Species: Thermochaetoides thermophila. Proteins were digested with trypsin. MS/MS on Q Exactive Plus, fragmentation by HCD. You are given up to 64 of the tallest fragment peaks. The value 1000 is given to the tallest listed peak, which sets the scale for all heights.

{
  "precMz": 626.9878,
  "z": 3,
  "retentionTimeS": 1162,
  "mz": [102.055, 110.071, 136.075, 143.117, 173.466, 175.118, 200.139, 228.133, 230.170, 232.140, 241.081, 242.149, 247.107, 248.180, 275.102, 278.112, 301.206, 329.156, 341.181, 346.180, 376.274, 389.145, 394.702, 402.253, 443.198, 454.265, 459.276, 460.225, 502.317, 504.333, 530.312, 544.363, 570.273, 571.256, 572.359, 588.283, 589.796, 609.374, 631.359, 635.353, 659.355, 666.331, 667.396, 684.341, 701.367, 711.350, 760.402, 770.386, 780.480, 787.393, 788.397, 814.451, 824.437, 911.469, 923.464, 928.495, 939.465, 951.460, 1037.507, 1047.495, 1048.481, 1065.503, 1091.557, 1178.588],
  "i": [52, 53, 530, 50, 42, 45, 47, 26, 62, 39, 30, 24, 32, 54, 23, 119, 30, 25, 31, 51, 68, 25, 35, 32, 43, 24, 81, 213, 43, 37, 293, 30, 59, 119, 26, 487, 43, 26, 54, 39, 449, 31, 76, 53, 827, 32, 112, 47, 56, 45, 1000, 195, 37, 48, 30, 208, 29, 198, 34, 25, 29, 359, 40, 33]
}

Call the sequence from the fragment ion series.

Precursor m/z 626.9878, charge 3+, neutral mass 1877.942 Da.

Reading from the C-terminal end, the y series starts at water plus a proton (19.018):
y1 175.118: +156.100 = R
y2 232.140: +57.022 = G
y3 346.180: +114.040 = N
y4 460.225: +114.045 = N
y5 588.283: +128.058 = Q
y6 701.367: +113.084 = L/I
y7 814.451: +113.084 = L/I
y8 928.495: +114.044 = N
y9 1091.557: +163.062 = Y
Going from the last y ion to the whole peptide (MH+): 787.39 = an unresolved gap

Beginning at a proton (1.007), read the b ions from the N-terminus:
b1 301.206: +300.199 = A with the terminal +229.16
b2 402.253: +101.047 = T
b3 459.276: +57.023 = G
b4 530.312: +71.036 = A
b5 659.355: +129.043 = E
b6 788.397: +129.042 = E
b7 951.460: +163.063 = Y
b8 1065.503: +114.043 = N
b9 1178.588: +113.085 = L/I

Spectrum assigned to [TMT6plex]-ATGAEEYNILQNNGR (calc. 1877.943 Da). Caveat: nothing in these steps tells L from I.

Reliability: high, 99%
Peaks accounted for: 102.055: imm. E, 136.075: imm. Y, 175.118: y1, 200.139: int(NI-CO), 228.133: int(NI), 230.170: whole tag, 232.140: y2, 242.149: int(LQ), 278.112: int(YN), 301.206: b1, 329.156: y3-NH3, 346.180: y3, 402.253: b2, 443.198: y4-NH3, 459.276: b3, 460.225: y4, 502.317: a4, 530.312: b4, 571.256: y5-NH3, 588.283: y5, 631.359: a5, 659.355: b5, 684.341: y6-NH3, 701.367: y6, 760.402: a6, 770.386: b6-H2O, 788.397: b6, 814.451: y7, 911.469: y8-NH3, 923.464: a7, 928.495: y8, 951.460: b7, 1037.507: a8, 1047.495: b8-H2O, 1048.481: b8-NH3, 1065.503: b8, 1091.557: y9, 1178.588: b9